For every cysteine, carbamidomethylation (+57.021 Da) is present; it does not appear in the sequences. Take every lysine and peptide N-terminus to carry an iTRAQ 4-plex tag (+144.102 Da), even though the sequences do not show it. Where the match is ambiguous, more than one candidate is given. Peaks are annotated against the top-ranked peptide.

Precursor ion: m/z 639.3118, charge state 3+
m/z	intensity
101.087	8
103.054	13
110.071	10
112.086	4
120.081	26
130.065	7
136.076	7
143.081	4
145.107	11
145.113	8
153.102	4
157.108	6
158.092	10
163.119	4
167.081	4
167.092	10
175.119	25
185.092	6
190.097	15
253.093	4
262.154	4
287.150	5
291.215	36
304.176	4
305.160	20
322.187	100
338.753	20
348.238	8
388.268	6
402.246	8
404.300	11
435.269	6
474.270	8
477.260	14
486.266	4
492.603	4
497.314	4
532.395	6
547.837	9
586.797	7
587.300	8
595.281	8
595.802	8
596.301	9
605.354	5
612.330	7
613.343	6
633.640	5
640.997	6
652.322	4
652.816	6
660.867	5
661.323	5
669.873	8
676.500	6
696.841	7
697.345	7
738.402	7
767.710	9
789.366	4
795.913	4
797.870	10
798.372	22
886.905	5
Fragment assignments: 175.119 is y1 +R, 322.187 is y2 +F, 595.281 is y5 +ASD, 474.270 is b3 +SLE, 595.802 is b10^2, 661.323 is b11^2 +M, 696.841 is b12^2 +A, 797.870 is b14^2 +SD, 157.108 is y1-18, 158.092 is y1-17, 304.176 is y2-18, 305.160 is y2-17, 613.343 is b4-17, 586.797 is b10-18^2, 652.322 is b11-18^2, 652.816 is b11-17^2, 633.640 is precursor-17^3, 112.086 is imm. R-17, 120.081 is imm. F, 587.300 is b10-18^2 isotope, 596.301 is b10^2 isotope, 697.345 is b12^2 isotope
Assignment: SLERPMSSASMASDFR 90%
PTMs: only the fixed ones; Elemental formula: C76[13C]3H130N23[15N]O27S2; Theoretical neutral mass: 1914.9050 Da; Error: +4.5 ppm; Cleavages seen: 6 of 15; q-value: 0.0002; Organism: Homo sapiens; Residues the ladder does not order: S1-E3, R4-S10, S13-D14

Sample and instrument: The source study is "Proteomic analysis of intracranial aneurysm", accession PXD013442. This one is from Homo sapiens. Recorded for this sample: material: brain vessel tissue; groups in itraq mix: control and three intracranial aneurysm subgroups (pooled). The digest was prepared with trypsin. For these measurements the instrument was LTQ Orbitrap and fragmentation was done by HCD.